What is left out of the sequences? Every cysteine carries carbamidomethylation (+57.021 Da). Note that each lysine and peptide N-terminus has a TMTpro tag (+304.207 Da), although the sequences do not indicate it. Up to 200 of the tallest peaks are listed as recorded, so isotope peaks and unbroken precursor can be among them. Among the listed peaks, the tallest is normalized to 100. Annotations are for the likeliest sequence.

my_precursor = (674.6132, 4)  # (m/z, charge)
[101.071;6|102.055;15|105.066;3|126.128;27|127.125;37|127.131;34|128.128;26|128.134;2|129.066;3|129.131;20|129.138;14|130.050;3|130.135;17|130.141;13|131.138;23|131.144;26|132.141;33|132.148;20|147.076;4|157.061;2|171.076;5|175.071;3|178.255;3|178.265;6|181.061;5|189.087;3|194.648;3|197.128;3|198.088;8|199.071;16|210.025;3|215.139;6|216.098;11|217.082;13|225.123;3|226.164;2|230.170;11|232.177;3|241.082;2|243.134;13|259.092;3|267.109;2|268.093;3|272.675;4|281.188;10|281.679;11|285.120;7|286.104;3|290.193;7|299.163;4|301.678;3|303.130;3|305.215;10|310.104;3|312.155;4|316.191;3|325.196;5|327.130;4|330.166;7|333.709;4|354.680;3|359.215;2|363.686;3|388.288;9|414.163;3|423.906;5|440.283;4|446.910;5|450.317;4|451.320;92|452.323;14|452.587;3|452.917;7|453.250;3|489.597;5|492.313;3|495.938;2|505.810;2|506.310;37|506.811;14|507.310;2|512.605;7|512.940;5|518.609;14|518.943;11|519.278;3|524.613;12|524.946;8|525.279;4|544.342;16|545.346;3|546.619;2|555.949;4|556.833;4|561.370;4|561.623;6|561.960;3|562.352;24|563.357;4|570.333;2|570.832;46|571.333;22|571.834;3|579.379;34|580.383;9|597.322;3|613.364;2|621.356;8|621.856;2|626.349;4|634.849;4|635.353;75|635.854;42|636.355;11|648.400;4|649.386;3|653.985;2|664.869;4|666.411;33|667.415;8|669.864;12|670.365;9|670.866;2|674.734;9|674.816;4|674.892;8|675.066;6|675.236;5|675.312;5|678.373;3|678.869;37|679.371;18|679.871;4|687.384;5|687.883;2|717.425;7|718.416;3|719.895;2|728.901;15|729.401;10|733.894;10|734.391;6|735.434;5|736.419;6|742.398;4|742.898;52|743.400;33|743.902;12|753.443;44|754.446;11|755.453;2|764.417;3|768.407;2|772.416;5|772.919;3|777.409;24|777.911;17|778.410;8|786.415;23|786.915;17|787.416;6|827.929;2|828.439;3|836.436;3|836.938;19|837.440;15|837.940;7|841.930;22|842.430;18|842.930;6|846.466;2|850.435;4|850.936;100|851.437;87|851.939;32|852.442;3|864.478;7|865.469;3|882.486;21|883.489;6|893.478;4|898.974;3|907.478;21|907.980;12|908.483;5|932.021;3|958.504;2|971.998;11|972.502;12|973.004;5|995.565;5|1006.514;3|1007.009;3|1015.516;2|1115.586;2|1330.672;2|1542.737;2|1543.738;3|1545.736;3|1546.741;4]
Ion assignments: 101.07 is Q immonium | 102.06 is E immonium | 126.13 is tag reporter | 127.13 is tag reporter | 127.13 is tag reporter | 128.13 is tag reporter | 128.13 is tag reporter | 129.13 is tag reporter | 129.14 is tag reporter | 130.14 is tag reporter | 130.14 is tag reporter | 131.14 is tag reporter | 131.14 is tag reporter | 132.14 is tag reporter | 132.15 is tag reporter | 147.08 is internal-SS-CO | 157.06 is internal-SS-H2O | 175.07 is internal-SS | 189.09 is internal-ES-CO | 198.09 is internal-SQ-H2O | 199.07 is internal-ES-H2O | 215.14 is internal-EL-CO | 216.10 is internal-SQ | 217.08 is internal-ES | 225.12 is internal-EL-H2O | 226.16 is y1²⁺ | 241.08 is internal-EE-H2O | 243.13 is internal-EL | 259.09 is internal-EE | 281.68 is y2-NH3²⁺ | 285.12 is internal-SQS-H2O | 290.19 is y2²⁺ | 303.13 is internal-SQS | 305.22 is whole tag | 312.16 is internal-SEL-H2O | 325.20 is y3-NH3²⁺ | 330.17 is internal-SEL | 333.71 is y3²⁺ | 451.32 is y1 | 452.32 is y1 M+1 | 506.31 is b3²⁺ | 506.81 is b3²⁺ M+1 | 507.31 is b3²⁺ M+2 | 561.37 is y2-H2O | 562.35 is y2-NH3 | 563.36 is y2-NH3 M+1 | 570.83 is b4²⁺ | 571.33 is b4²⁺ M+1 | 571.83 is b4²⁺ M+2 | 579.38 is y2 | 580.38 is y2 M+1 | 597.32 is y8-H2O²⁺ | 626.35 is b5-H2O²⁺ | 635.35 is b5²⁺ | 635.85 is b5²⁺ M+1 | 636.36 is b5²⁺ M+2 | 648.40 is y3-H2O | 649.39 is y3-NH3 | 666.41 is y3 | 667.42 is y3 M+1 | 669.86 is b6-H2O²⁺ | 670.37 is b6-H2O²⁺ M+1 | 670.87 is b6-H2O²⁺ M+2 | 678.87 is b6²⁺ | 679.37 is b6²⁺ M+1 | 679.87 is b6²⁺ M+2 | 733.89 is b7-H2O²⁺ | 734.39 is b7-H2O²⁺ M+1 | 735.43 is y4-H2O | 736.42 is y4-NH3 | 742.90 is b7²⁺ | 743.40 is b7²⁺ M+1 | 743.90 is b7²⁺ M+2 | 753.44 is y4 | 754.45 is y4 M+1 | 755.45 is y4 M+2 | 777.41 is b8-H2O²⁺ | 777.91 is b8-H2O²⁺ M+1 | 778.41 is b8-H2O²⁺ M+2 | 786.42 is b8²⁺ | 786.92 is b8²⁺ M+1 | 787.42 is b8²⁺ M+2 | 841.93 is b9-H2O²⁺ | 842.43 is b9-H2O²⁺ M+1 | 842.93 is b9-H2O²⁺ M+2 | 850.94 is b9²⁺ | 851.44 is b9²⁺ M+1 | 851.94 is b9²⁺ M+2 | 852.44 is b9²⁺ M+3 | 864.48 is y5-H2O | 882.49 is y5 | 883.49 is y5 M+1 | 907.48 is b10²⁺ | 907.98 is b10²⁺ M+1 | 908.48 is b10²⁺ M+2 | 972.00 is b11²⁺ | 972.50 is b11²⁺ M+1 | 973.00 is b11²⁺ M+2 | 995.57 is y6 | 1006.51 is b12-H2O²⁺ | 1007.01 is b12-H2O²⁺ M+1 | 1015.52 is b12²⁺
Shortlist:
1. Q(-nh3)KYEESQSELESSQK (prob. 0.70)
2. other (prob. 0.30)

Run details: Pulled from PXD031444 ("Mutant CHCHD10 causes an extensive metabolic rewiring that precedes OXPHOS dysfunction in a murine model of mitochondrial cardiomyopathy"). The sample was sourced from Mus musculus. Sample details: material: heart. Digestion protease: trypsin. Recorded with HCD fragmentation (instrument: Orbitrap Fusion Lumos).